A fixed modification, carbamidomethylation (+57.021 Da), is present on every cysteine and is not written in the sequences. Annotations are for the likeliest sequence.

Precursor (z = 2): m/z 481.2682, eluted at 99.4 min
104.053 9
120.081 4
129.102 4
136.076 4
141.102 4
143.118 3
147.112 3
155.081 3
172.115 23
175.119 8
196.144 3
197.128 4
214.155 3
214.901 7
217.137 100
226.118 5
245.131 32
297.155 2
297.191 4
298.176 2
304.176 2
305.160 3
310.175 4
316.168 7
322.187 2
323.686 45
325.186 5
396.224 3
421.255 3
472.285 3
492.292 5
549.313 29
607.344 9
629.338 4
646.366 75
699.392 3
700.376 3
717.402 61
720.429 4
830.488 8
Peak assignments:
175.119,y1
322.187,y2
421.255,y3
492.292,y4
549.313,y5
646.366,y6
323.686,y6++
717.402,y7
830.488,y8
245.131,b2
316.168,b3
304.176,y2-H2O
305.160,y2-NH3
629.338,y6-NH3
700.376,y7-NH3
217.137,a2
155.081,int PG
226.118,int APG
297.155,int APGA
325.186,int PGAV
104.053,immonium M
120.081,immonium F
Putative peptide: MIAPGAVFR [0.99]
PTMs: none
Theoretical neutral mass: 960.5215 Da
Mass error: +0.4 ppm
Backbone bonds with an ion: 8 of 8
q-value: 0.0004
Neutral mass: 960.522 Da

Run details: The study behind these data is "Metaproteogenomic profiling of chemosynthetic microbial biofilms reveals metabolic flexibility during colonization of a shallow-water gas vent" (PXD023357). Peptides were generated by digestion with trypsin.